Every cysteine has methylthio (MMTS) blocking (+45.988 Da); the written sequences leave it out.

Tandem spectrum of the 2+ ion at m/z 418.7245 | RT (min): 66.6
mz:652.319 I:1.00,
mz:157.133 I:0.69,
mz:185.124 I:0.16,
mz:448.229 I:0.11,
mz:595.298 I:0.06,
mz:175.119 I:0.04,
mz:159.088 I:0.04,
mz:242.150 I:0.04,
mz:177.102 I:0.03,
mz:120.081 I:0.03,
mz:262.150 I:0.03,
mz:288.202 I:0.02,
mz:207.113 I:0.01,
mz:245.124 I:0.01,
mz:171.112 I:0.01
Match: AIGFWSR
Confidence: firm, 99%
Mods: none
Monoisotopic mass: 835.4341 Da
Precursor error: +0.4 ppm
Cleavages seen: 5 of 6
Neutral mass: 835.434 Da
Specificity: one end was not made by the enzyme
Order taken from the database: A1-I2
Peak assignments: imm. F 120.081 | a2+ 157.133 | int IG 171.112 | y1+ 175.119 | b3+ 242.150 | y2-NH3+ 245.124 | y2+ 262.150 | y3+ 448.229 | y4+ 595.298 | y5+ 652.319

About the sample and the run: Digestion protease: trypsin. The experiment used LTQ Orbitrap Elite as its mass spectrometer.